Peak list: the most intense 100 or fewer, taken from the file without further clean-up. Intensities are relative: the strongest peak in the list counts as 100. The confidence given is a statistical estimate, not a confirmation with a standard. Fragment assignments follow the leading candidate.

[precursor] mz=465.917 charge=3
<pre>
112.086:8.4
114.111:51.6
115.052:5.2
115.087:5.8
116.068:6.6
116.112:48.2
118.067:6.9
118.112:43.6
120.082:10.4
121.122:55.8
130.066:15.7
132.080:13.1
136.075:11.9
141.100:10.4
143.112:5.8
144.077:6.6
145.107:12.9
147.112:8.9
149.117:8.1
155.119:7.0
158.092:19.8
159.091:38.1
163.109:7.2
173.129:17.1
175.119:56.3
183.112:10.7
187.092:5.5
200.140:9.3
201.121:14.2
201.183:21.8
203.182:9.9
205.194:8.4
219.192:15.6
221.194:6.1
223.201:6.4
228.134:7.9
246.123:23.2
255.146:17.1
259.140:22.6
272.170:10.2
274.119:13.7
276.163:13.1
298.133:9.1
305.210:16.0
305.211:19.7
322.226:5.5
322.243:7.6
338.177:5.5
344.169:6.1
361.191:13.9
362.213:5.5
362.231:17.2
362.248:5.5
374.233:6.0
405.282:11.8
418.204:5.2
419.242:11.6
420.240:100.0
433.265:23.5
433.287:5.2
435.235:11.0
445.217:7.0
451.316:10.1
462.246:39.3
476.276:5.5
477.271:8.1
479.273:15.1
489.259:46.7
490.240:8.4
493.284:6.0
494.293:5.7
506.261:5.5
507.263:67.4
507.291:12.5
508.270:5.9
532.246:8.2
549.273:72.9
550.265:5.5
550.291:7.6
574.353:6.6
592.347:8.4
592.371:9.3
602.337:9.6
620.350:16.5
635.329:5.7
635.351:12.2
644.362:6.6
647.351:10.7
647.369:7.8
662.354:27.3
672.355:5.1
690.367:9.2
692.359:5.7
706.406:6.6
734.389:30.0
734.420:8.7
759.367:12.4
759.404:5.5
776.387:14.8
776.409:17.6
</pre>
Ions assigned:
* 112.086 = imm R-17
* 114.111 = reporter
* 116.112 = reporter
* 118.112 = reporter
* 121.122 = reporter
* 158.092 = y1-17
* 159.091 = imm W
* 175.119 = y1
* 183.112 = int. SL-18
* 201.121 = int. SL
* 228.134 = int. LN
* 259.140 = y2-17
* 276.163 = y2
* 305.210 = tag ion
* 420.240 = b1
* 445.217 = y3-17
* 462.246 = y3
* 479.273 = a2
* 489.259 = b2-18
* 507.263 = b2
* 508.270 = b2 iso1
* 532.246 = y4-17
* 549.273 = y4
* 592.371 = a3
* 602.337 = b3-18
* 620.350 = b3
* 644.362 = y5-18
* 662.354 = y5
* 734.389 = b4
* 759.367 = y6-17
* 776.409 = y6
Candidate sequences:
#1 (itraq8)-DSLNISWTR - near certain
Formula: C54[13C]7H98N17[15N]O19
Matched intensity: 58%
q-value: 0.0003
Protein's organism: Felis catus
Order taken from the database: none

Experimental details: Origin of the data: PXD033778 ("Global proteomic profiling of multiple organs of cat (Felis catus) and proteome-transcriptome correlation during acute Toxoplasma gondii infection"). The sample analysed here came from Felis catus. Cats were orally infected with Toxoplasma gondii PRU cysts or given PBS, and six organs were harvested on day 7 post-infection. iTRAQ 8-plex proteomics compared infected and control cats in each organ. Sample conditions: time: 7 days post-infection. Proteolysis was carried out with trypsin. For these measurements the instrument was TripleTOF 5600.